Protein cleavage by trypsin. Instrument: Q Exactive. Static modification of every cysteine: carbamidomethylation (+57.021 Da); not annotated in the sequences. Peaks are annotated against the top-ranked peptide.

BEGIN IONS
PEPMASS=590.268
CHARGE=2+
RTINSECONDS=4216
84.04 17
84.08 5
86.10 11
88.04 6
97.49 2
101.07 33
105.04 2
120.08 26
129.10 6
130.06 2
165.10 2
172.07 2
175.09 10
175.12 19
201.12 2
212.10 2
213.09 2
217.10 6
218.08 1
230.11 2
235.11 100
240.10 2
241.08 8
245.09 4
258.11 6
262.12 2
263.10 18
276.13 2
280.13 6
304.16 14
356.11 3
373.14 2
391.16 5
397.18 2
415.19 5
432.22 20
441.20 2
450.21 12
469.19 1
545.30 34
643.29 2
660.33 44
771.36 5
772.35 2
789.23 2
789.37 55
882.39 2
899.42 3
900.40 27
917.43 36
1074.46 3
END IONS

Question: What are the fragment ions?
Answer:
y1 +R 175.12
y2 +E 304.16
y3 +Q 432.22
y4 +L 545.30
y5 +D 660.33
y6 +E 789.37
y7 +Q 917.43
b2 +DF 263.10
b3 +Q 391.16
y3-NH3 415.19
y5-NH3 643.29
y6-H2O 771.36
y6-NH3 772.35
y7-H2O 899.42
y7-NH3 900.40
y7-H2O^2+ 450.21
b2-H2O 245.09
a1 88.04
a2 235.11
QE-CO internal 230.11
QE-H2O internal 240.10
QE internal 258.11
FQ internal 276.13
immonium E-H2O 84.04
immonium L/I 86.10
immonium Q 101.07
immonium F 120.08

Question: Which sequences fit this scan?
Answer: DFQEDLQER - 0.99

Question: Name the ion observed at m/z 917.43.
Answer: Identity of m/z 917.43: y7 - the last 7 residues (QEDLQER), charge 1+.

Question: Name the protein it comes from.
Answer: Transcription elongation factor A like 6 (TCEAL6, F6V1R2, Macaca mulatta), residues 124 to 132.

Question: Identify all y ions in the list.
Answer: y1, y2, y3, y4, y5, y6 and y7.